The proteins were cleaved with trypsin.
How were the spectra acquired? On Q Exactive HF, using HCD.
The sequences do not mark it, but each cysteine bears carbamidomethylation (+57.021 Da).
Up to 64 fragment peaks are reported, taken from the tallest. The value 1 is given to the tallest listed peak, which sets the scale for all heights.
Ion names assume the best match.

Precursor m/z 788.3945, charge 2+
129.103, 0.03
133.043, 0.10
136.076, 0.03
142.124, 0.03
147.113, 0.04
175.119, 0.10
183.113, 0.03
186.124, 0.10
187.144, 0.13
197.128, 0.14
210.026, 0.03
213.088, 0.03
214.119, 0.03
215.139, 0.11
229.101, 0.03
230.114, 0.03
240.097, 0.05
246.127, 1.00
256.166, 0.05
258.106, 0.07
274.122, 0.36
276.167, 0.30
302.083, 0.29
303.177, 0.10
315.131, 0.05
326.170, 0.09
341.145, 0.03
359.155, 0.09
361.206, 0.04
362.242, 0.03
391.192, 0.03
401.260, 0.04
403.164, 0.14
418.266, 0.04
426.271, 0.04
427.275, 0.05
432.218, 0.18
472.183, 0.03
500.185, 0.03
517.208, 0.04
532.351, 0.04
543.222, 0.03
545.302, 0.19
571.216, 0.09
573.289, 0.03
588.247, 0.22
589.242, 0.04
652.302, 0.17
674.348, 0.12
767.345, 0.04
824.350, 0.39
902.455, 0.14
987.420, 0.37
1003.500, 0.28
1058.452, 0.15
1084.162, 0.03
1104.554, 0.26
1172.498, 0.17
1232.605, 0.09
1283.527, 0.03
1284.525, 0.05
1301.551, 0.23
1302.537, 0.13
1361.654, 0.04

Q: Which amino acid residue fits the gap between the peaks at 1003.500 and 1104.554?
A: Spacing 101.054 -> threonine (T), residue mass 101.048.

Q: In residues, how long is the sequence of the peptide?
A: 13 residues in total.

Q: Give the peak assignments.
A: 175.119 [y1]; 303.177 [y2]; 432.218 [y3]; 545.302 [y4]; 1003.500 [y8]; 1104.554 [y9]; 1232.605 [y10]; 1361.654 [y11]; 215.139 [b2]; 573.289 [b5]; 674.348 [b6]; 902.455 [b8]; 197.128 [b2-H2O]; 326.170 [b3-H2O]; 187.144 [a2]; 341.145 [int. TEQ-H2O]; 359.155 [int. TEQ]

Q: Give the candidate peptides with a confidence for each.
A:
1. LTEQTTDLEIEQR (firm)
Probably co-isolated: CIENAYGDNFDTR/2 at m/z 787.83, with 274.122 [b2]; 276.167 [y2]; 391.192 [y3]; 403.164 [b3]; 517.208 [b4]; 588.247 [b5]; 652.302 [y5]; 824.350 [y7]; 987.420 [y8]; 1058.452 [y9]; 1172.498 [y10]